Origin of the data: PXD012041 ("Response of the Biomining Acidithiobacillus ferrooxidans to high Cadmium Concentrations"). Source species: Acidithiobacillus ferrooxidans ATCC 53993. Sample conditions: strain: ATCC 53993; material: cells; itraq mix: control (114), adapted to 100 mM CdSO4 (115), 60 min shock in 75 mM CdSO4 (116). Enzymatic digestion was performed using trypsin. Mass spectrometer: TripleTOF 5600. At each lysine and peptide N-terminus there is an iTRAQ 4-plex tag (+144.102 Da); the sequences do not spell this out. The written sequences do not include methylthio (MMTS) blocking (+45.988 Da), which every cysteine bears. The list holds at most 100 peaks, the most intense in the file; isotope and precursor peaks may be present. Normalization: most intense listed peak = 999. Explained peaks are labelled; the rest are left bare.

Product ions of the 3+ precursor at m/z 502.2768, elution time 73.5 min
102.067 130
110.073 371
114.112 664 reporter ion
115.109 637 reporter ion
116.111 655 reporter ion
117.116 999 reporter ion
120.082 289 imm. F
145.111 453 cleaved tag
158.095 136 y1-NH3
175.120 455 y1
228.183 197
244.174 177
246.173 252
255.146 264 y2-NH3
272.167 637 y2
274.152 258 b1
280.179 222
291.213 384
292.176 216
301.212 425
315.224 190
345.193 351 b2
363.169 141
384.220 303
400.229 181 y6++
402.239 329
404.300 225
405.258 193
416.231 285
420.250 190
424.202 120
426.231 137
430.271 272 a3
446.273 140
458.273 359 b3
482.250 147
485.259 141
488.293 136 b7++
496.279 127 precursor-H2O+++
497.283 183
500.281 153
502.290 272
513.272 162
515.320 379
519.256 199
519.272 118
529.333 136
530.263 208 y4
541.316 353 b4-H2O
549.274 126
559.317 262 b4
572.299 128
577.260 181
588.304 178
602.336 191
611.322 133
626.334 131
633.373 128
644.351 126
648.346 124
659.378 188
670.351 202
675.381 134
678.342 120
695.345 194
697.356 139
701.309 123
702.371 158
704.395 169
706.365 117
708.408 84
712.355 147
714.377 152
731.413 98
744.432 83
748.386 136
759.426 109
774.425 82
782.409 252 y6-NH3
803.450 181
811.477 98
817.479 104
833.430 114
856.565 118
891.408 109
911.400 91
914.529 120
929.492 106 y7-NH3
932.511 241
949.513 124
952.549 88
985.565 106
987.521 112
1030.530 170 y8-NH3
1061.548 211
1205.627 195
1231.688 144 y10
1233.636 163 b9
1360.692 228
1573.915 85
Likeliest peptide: EALTFIREEPR (prob. 99%)